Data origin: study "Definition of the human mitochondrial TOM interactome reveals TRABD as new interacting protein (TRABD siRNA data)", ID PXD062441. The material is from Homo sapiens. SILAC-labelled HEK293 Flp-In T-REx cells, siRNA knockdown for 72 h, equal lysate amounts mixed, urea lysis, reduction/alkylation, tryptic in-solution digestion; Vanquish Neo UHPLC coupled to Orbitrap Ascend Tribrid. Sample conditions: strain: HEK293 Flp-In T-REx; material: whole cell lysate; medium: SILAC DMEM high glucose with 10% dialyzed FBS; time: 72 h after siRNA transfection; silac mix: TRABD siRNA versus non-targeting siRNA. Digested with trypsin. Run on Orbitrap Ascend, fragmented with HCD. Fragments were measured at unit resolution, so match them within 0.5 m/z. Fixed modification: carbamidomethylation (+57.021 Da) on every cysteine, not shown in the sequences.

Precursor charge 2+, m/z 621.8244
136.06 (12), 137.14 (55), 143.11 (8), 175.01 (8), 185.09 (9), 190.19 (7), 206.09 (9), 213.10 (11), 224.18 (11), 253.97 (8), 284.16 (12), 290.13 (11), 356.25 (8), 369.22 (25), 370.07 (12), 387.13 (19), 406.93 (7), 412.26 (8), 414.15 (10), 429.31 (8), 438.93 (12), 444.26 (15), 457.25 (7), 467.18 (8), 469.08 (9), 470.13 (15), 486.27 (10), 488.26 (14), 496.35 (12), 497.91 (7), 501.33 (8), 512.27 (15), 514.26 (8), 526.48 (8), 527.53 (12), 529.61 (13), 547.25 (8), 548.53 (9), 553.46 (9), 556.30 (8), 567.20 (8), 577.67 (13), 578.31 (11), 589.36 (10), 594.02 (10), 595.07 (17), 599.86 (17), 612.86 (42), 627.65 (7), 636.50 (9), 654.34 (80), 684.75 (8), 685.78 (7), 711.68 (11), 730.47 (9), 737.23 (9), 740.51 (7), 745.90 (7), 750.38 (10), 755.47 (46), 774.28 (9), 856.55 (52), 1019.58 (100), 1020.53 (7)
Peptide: SK(+8)YTTPSGEVR(+10)
P(correct): 99%
PTMs: a heavy SILAC label on K2 and a heavy SILAC label on R11
Chemical formula: C40[13C]12H85N9[15N]6O19
Explained intensity: 49%
Backbone bonds with an ion: 7 of 10
Observed mass: 1241.634 Da
Identified fragments:
185.09 → y1
284.16 → y2
654.34 → y6
755.47 → y7
856.55 → y8
1019.58 → y9
578.31 → y10++
224.18 → b2
387.13 → b3
488.26 → b4
589.36 → b5
206.09 → b2-H2O
369.22 → b3-H2O
470.13 → y4 or b4-H2O
612.86 → p-H2O++
136.06 → imm. Y
1020.53 → y9 isotope